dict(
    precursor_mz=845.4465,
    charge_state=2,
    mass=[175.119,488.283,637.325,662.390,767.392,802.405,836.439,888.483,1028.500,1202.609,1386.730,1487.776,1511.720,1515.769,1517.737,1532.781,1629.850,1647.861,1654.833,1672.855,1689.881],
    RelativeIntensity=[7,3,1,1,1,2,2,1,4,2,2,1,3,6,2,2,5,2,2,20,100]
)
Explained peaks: 175.12 = y1, 488.28 = y4, 802.41 = y7, 1028.50 = y9, 662.39 = b3, 888.48 = b5, 1202.61 = b8, 637.33 = b9(2+), 1386.73 = b10, 1515.77 = b11, 1487.78 = a11, 836.44 = precursor-H2O(2+), 1689.88 = precursor
ID: [+304.2071]-NSRPEANEALER (very high)
Mods: a TMTpro tag on the N-terminus
Chemical formula: C63[13C]7H117N21[15N]2O25
Calculated monoisotopic mass: 1688.8767 Da
Mass error: +1.1 ppm
Source protein: Chloride intracellular channel protein 4 (LOC103066877, A0A9F2WKT5)
Location: 80-91
Protein's organism: Python bivittatus
Observed mass: 1688.878 Da

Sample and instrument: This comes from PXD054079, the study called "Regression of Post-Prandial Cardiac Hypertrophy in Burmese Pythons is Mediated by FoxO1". Sample species: Python bivittatus. Sample details: material: heart ventricle tissue; mixed: pooled feeding timepoints (TMT multiplex). The sample was digested using trypsin. MS/MS acquired on Q Exactive HF-X. Charge deconvolution was applied to those fragments whose charge was readable.